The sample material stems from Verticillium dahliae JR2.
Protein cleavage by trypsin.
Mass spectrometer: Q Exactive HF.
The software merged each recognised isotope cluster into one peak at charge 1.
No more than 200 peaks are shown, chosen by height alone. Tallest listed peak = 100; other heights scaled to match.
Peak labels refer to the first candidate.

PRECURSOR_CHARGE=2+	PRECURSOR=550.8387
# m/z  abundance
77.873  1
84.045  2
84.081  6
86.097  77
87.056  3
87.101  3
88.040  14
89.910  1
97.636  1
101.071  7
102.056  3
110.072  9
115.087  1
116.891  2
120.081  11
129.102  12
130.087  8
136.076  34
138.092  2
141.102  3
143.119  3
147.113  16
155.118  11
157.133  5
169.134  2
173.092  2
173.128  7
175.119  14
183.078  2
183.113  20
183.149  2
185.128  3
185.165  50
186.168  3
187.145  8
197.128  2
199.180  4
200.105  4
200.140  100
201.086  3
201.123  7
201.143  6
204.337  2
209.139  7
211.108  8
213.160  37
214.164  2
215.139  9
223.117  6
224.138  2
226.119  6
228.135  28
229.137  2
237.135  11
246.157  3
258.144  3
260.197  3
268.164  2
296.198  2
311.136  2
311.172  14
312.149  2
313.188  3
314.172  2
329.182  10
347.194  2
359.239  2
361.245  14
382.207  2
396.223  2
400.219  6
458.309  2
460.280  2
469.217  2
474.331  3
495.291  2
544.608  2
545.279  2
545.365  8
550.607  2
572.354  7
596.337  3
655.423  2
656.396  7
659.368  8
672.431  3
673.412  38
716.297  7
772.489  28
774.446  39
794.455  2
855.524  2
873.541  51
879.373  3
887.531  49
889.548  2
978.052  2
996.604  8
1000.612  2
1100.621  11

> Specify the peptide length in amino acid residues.
A total of 10 residues.

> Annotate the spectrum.
147.11 y1, 260.20 y2, 361.25 y3, 474.33 y4, 545.37 y5, 772.49 y7, 873.54 y8, 228.14 b2, 329.18 b3, 129.10 y1-H2O, 130.09 y1-NH3, 656.40 y6-NH3, 855.52 y8-H2O, 211.11 b2-NH3, 311.17 b3-H2O, 87.06 a1, 200.14 a2, 157.13 internal-AL-CO, 173.13 internal-TV-CO, 183.11 internal-TV-H2O, 185.13 internal-AL, 187.15 internal-LT-CO, 197.13 internal-LT-H2O, 200.11 internal-QA, 201.12 internal-TV, 215.14 internal-LT, 313.19 internal-QAL, 400.22 internal-TVQA, 84.05 imm. Q-NH3, 84.08 imm. K-NH3, 86.10 imm. L/I, 101.07 imm. Q, 87.10 imm. L/I 13C, 201.14 a2 13C, 229.14 b2 13C

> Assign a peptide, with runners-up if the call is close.
NLTVQALTLK (confidence 99%)

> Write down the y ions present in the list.
y1, y2, y3, y4, y5, y7 and y8.

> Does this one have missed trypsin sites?
None.